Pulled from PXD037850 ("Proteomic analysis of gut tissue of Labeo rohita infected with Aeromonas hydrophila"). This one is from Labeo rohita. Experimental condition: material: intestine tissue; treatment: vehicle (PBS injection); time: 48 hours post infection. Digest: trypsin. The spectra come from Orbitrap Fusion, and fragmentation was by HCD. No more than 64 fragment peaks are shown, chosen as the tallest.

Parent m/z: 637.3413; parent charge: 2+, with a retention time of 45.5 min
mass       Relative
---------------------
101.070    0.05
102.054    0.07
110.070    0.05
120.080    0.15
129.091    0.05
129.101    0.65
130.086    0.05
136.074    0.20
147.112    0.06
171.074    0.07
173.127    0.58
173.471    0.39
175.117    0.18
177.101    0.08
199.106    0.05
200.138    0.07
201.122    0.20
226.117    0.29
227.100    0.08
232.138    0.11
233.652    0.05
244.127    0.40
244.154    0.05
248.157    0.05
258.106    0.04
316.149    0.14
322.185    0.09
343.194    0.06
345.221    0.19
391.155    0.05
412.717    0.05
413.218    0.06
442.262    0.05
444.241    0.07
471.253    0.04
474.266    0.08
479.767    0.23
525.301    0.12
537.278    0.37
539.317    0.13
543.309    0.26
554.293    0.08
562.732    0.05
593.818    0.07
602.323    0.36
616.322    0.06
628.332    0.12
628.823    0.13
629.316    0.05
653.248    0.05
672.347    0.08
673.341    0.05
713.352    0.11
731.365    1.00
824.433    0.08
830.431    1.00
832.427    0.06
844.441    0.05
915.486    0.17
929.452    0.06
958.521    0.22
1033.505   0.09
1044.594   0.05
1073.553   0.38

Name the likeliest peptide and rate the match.
1) SLDKVEQELGR	99%

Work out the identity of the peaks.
[(175.117, "y1"), (232.138, "y2"), (345.221, "y3"), (474.266, "y4"), (602.323, "y5"), (731.365, "y6"), (830.431, "y7"), (958.521, "y8"), (479.767, "y8++"), (1073.553, "y9"), (537.278, "y9++"), (593.818, "y10++"), (201.122, "b2"), (316.149, "b3"), (444.241, "b4"), (543.309, "b5"), (672.347, "b6"), (929.452, "b8"), (713.352, "y6-H2O"), (471.253, "y8-NH3++"), (525.301, "b5-H2O"), (173.127, "a2"), (628.332, "prec-H2O++"), (628.823, "prec-NH3++"), (244.127, "DK internal"), (258.106, "EQ internal"), (343.194, "DKV internal"), (101.070, "Imm-Q"), (102.054, "Imm-E")]